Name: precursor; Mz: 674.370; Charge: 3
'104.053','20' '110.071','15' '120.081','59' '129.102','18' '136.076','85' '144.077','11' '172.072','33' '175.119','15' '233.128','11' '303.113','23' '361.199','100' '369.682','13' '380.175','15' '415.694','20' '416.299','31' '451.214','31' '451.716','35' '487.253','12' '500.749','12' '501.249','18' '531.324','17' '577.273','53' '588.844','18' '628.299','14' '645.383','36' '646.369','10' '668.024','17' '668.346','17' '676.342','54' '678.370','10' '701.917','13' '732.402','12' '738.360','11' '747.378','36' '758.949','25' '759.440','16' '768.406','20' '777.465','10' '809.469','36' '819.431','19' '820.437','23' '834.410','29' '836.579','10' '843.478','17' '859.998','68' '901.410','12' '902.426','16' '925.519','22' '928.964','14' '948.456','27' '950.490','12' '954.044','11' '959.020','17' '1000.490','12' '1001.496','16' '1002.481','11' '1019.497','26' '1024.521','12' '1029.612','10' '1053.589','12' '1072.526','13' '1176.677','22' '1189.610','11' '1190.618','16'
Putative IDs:
1) NGMTTNLLFEQLKDIRK - 0.99
Modifications: none; Formula: C88H149N25O27S; Explained intensity: 32%; Bond coverage: 10 of 16; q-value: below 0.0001; Source protein: Tryptophan synthase alpha chain (trpA, F0RA56); Location: 70-86; Taxon: Cellulophaga lytica; Residues the ladder does not order: N1-G2, E10-K13, I15-K17
What each peak is: 859.998 -> y(14)++; 120.081 -> F immonium; 809.469 -> y(13)++; 645.383 -> y(10)++; 172.072 -> b(2)+; 416.299 -> y(3)+; 758.949 -> y(12)++; 303.113 -> b(3)+; 1176.677 -> y(9)+; 925.519 -> y(15)++; 104.053 -> M immonium; 588.844 -> y(9)++; 129.102 -> y(1)-H2O+; 531.324 -> y(4)+; 701.917 -> y(11)++; 144.077 -> a(2)+; 1029.612 -> y(8)+
Probable second peptide in the scan: YPDVFHAAVANSAVTDWR, charge 3, m/z 673.66; its peaks: 175.119 -> y(1)+; 361.199 -> y(2)+; 577.273 -> y(4)+; 676.342 -> y(5)+; 747.378 -> y(6)+; 834.410 -> y(7)+; 948.456 -> y(8)+; 1000.490 -> b(9)+; 1019.497 -> y(9)+

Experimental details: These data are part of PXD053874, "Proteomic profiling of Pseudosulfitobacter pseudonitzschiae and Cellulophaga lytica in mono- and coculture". Species in the dataset: Cellulophaga lytica and Pseudosulfitobacter pseudonitzschiae. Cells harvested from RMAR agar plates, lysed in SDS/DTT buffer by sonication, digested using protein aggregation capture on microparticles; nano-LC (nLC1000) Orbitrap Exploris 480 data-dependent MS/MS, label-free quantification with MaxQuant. Sample details: material: cells from agar colonies; medium: RMAR agar (1.2% agar). Digestion: trypsin. Precursors were fragmented using HCD; instrument: Orbitrap Exploris 480.